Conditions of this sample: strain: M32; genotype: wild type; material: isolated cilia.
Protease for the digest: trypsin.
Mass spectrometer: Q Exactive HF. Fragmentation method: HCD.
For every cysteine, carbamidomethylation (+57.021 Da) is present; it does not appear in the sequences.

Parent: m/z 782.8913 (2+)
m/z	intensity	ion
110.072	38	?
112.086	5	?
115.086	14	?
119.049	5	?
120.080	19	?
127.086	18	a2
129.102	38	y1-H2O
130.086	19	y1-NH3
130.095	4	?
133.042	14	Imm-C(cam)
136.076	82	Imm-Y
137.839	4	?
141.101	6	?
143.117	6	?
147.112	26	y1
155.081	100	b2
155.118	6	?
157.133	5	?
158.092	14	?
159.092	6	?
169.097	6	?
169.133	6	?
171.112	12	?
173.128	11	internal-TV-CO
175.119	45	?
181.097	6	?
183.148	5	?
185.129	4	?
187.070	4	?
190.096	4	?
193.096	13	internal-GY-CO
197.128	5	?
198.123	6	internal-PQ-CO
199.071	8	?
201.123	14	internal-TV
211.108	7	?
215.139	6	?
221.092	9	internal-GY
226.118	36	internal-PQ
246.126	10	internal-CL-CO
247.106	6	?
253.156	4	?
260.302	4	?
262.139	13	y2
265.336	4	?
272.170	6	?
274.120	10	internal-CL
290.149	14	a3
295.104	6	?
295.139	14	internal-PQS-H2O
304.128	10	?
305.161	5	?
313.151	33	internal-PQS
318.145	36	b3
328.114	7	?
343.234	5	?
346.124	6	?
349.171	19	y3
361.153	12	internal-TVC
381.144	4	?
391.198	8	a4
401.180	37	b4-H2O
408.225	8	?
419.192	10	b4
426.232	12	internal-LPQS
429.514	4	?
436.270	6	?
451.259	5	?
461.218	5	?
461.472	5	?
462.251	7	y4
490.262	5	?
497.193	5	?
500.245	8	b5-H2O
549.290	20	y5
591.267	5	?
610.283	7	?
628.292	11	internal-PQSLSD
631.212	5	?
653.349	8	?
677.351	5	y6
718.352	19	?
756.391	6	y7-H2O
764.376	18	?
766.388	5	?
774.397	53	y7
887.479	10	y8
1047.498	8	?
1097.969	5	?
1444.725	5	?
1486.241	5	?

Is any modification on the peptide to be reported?
No, nothing to report.

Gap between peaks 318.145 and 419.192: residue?
The gap amounts to 101.047; the matching residue is threonine (T) at residue mass 101.048.

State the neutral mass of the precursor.
1563.768 Da; that is (m/z − 1.00728) times 2.

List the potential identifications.
PGYTVCLPQSLSDK
Match probability: 99%
Other contenders: none in contention

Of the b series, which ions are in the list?
b2, b3 and b4.

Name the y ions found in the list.
y1, y2, y3, y4, y5, y6, y7 and y8.